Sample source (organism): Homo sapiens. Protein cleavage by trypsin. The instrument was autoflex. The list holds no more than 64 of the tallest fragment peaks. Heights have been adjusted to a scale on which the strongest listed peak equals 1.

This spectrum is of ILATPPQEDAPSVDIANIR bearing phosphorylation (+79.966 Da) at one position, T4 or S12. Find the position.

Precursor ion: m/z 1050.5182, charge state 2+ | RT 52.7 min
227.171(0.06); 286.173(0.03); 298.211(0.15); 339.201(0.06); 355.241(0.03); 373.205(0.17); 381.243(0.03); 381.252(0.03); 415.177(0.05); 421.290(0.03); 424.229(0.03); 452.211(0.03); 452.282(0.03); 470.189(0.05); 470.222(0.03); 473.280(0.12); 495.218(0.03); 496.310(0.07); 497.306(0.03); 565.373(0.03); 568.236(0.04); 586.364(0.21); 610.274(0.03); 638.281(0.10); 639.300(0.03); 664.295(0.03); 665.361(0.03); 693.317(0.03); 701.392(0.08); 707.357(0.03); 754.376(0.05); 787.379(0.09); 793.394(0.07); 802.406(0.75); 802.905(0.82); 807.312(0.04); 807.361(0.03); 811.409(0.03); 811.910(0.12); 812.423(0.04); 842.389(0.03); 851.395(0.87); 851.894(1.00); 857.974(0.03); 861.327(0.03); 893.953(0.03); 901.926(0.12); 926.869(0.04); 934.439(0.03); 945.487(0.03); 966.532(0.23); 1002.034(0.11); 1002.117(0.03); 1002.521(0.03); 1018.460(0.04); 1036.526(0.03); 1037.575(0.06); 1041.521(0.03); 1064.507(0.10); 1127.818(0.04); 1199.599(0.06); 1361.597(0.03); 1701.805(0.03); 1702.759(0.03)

It sits on S12: ILATPPQEDAPS(+79.97)VDIANIR. Take b5 at 496.310, y15(2+) at 851.395 and y9 at 1064.507: this evidence fits S12 and not T4.

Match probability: 99%
Identified fragments:
ion	m/z
b2	227.171
int LAT	286.173
b3	298.211
b4-H2O	381.252
int PPQE	452.211
int PQED	470.189
y4	473.280
b5	496.310
y5	586.364
y6	701.392
y15-H3PO4(2+)	802.406
y15-H3PO4(2+) 13C	802.905
y15-H2O(2+)	842.389
y15(2+)	851.395
y15(2+) 13C	851.894
y9-H3PO4	966.532
b10	1036.526
y10-H3PO4	1037.575
precursor-H2O(2+)	1041.521
y9	1064.507
y12-H2O	1361.597